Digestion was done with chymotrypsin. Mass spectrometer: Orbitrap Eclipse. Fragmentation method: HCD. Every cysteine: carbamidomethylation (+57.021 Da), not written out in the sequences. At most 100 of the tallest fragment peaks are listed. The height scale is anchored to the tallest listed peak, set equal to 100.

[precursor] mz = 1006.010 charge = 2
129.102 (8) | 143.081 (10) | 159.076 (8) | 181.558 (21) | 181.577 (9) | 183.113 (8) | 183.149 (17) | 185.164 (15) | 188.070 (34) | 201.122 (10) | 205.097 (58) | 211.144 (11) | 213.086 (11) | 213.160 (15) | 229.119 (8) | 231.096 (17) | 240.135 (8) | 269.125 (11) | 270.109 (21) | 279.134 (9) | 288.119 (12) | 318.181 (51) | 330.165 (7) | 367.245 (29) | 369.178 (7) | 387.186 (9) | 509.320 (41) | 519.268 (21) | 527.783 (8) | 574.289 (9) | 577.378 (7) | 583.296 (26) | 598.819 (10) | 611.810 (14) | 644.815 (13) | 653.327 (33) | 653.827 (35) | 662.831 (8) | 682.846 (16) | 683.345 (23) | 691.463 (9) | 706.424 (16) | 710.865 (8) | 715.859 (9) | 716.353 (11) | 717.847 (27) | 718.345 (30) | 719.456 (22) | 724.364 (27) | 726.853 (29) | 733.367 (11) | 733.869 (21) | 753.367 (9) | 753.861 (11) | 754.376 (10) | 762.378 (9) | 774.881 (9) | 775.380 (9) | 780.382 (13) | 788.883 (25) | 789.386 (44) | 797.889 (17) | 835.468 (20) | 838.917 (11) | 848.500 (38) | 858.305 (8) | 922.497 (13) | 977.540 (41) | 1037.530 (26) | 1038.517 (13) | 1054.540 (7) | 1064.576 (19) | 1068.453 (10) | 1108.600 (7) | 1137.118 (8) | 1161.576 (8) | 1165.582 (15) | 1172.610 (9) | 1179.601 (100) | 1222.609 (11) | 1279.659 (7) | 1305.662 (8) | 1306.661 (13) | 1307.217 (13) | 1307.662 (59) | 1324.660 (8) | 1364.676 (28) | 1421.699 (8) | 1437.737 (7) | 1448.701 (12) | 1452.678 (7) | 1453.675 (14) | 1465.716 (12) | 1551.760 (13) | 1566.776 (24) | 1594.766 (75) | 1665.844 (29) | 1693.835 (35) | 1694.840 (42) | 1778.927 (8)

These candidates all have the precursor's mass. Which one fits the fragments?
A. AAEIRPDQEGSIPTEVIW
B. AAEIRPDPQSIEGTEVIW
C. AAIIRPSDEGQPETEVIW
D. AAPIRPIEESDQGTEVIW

(D)

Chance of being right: 0.99
Marked peaks: [(143.081, "b2"), (159.076, "GT internal"), (183.149, "PI-CO internal"), (185.164, "VI-CO internal"), (201.122, "EV-CO internal"), (205.097, "y1"), (211.144, "PI internal"), (213.086, "TE-H2O internal"), (213.160, "VI internal"), (229.119, "EV internal"), (231.096, "TE internal"), (240.135, "b3"), (270.109, "GTE-H2O internal"), (288.119, "GTE internal"), (318.181, "y2"), (330.165, "TEV internal"), (367.245, "PIR internal"), (387.186, "GTEV internal"), (509.320, "b5"), (577.378, "PIRPI internal"), (682.846, "b13^2"), (683.345, "b13^2 M+1"), (691.463, "a7"), (706.424, "PIRPIE internal"), (719.456, "b7"), (724.364, "b14-H2O^2"), (733.367, "b14^2"), (788.883, "b15-H2O^2"), (789.386, "b15-H2O^2 M+1"), (797.889, "b15^2"), (838.917, "b16-NH3^2"), (848.500, "b8"), (977.540, "b9"), (1064.576, "b10"), (1161.576, "b11-H2O"), (1179.601, "b11"), (1279.659, "a12"), (1307.662, "b12"), (1364.676, "b13"), (1437.737, "a14"), (1448.701, "b14-NH3"), (1465.716, "b14"), (1566.776, "a15"), (1594.766, "b15"), (1665.844, "a16"), (1693.835, "b16"), (1694.840, "b16 M+1")]